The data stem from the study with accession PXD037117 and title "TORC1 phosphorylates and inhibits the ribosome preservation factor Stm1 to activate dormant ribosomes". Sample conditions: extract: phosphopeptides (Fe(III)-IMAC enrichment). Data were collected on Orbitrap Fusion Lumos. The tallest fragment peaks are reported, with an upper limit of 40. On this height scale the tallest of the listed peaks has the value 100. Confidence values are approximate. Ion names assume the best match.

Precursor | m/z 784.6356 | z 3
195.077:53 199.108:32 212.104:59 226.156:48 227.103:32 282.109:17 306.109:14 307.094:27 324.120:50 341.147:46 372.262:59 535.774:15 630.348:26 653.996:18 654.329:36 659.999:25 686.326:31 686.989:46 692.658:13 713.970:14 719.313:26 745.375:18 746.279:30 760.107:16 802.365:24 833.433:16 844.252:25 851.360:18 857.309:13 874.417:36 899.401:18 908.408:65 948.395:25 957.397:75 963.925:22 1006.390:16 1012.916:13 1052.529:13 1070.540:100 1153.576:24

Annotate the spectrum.
372.262 -> y3; 630.348 -> y5; 745.375 -> y6; 874.417 -> y7; 1070.540 -> y9; 535.774 -> y9++; 1006.390 -> y16++; 212.104 -> b2; 341.147 -> b3; 1052.529 -> y9-H2O; 1153.576 -> y10-H3PO4; 851.360 -> y14-H3PO4++; 957.397 -> y16-H3PO4++; 195.077 -> b2-NH3; 324.120 -> b3-NH3; 199.108 -> int(PE-CO); 226.156 -> int(PK); 227.103 -> int(PE)

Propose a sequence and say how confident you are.
NPEPDS[+79.9663]DEHT[+79.9663]PVEDEEPKK
Certainty: 0.99

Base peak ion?
The signal at m/z 1070.540 corresponds to y9, namely the last 9 residues (PVEDEEPKK), charge 1+.

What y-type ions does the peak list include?
y3, y5, y6, y7, y9 and y16.

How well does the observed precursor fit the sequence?
The deviation from the calculated m/z of 784.6366 is -1.3 ppm.